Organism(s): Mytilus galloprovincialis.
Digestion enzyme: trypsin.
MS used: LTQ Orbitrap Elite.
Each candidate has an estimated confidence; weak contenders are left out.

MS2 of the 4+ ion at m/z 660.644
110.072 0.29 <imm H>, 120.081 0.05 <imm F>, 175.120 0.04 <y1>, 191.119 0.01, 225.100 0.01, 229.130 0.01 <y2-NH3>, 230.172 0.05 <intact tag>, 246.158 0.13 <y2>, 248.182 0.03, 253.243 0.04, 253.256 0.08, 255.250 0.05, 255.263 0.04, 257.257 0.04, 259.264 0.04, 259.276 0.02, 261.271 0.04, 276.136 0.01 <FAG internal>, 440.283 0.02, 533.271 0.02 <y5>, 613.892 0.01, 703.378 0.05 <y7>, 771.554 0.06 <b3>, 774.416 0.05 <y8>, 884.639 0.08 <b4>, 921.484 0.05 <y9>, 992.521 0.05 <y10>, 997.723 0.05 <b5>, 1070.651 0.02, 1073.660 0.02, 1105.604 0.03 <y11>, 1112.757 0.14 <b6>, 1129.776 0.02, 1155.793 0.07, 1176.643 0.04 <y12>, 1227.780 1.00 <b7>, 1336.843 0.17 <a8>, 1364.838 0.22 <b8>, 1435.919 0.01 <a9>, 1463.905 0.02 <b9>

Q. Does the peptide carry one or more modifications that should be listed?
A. Yes, the peptide is modified: a TMT 6/10/11-plex tag on the N-terminus and a TMT 6/10/11-plex tag on K1.

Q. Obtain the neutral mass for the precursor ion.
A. 2638.547 Da, from (m/z − 1.00728) × 4.

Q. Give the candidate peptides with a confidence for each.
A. (tmt)-K(tmt)IALLDDHVALAFAGLTADAR, 99%

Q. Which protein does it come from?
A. Proteasome subunit alpha type (MGAL_10B051070, A0A8B6HUT7), residues 63 to 83 (other genes whose proteins hold it: 1).